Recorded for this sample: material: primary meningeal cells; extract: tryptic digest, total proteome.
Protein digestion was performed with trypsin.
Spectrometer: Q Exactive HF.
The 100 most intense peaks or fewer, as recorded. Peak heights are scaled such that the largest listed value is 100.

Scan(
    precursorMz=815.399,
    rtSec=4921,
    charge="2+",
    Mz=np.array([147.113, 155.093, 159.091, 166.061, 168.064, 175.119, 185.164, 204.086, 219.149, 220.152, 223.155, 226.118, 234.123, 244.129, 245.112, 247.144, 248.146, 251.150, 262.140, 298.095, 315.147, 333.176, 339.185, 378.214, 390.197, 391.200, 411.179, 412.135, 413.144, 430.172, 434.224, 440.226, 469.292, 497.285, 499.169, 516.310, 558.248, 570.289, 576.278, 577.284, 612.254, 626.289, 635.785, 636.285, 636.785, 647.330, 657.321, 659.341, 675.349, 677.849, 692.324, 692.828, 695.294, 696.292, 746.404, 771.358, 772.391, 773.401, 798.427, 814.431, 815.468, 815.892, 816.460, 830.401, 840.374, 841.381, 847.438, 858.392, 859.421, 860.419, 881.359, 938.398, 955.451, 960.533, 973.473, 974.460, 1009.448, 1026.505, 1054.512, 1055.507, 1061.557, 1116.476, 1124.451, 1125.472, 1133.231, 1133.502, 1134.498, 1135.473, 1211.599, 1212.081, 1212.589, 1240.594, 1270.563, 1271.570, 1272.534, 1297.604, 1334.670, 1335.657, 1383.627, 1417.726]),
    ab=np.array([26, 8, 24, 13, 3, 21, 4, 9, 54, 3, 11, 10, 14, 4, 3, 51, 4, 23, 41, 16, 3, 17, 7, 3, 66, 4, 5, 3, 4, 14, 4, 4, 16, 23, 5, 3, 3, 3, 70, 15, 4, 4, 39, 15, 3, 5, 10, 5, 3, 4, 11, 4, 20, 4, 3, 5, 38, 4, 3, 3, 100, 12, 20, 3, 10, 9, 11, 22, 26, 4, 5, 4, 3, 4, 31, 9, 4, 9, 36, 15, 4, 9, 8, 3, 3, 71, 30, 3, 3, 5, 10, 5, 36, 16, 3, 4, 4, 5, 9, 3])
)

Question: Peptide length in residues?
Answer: It has 14 residues.

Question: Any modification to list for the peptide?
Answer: Yes, it is modified: carbamidomethylation on C5.

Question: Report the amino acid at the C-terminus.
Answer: Lysine (K).

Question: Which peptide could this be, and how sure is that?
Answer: FVIHC(+57.02)NSPVWGADK (confidence 99%)

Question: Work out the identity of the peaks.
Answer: y1 147.11; immonium W 159.09; a2 219.15; a2 M+1 220.15; internal IH-CO 223.16; y2-H2O 244.13; y2-NH3 245.11; b2 247.14; b2 M+1 248.15; internal IH 251.15; y2 262.14; internal HC(+57.02) 298.10; internal WGA 315.15; y3 333.18; y4 390.20; y4 M+1 391.20; internal IHC(+57.02) 411.18; internal WGAD 430.17; internal PVWG 440.23; a4 469.29; b4 497.29; internal HC(+57.02)NS 499.17; y10-H2O^2 558.25; y5 576.28; y5 M+1 577.28; internal PVWGAD 626.29; y11^2 635.79; y11^2 M+1 636.29; y11^2 M+2 636.79; b5 657.32; y6 675.35; y12^2 692.32; y12^2 M+1 692.83; b6 771.36; y7 772.39; y7 M+1 773.40; a7 830.40; b7-H2O 840.37; b7-H2O M+1 841.38; b7 858.39; y8 859.42; y8 M+1 860.42; b8 955.45; y9 973.47; b9 1054.51; b9 M+1 1055.51; y10-NH3 1116.48; y10 1133.50; y10 M+1 1134.50; a10 1212.59; b10 1240.59; y11 1270.56; y11 M+1 1271.57; b11 1297.60

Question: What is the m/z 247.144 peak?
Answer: Peak m/z 247.144 -> b2: the first 2 residues (FV), charge 1+.

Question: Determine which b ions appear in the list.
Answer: b2, b4, b5, b6, b7, b8, b9, b10 and b11.

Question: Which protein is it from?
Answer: Core histone macro-H2A.1 (MACROH2A1, O75367), residues 269 to 282.

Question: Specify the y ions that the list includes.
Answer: y1, y2, y3, y4, y5, y6, y7, y8, y9, y10, y11 and y12.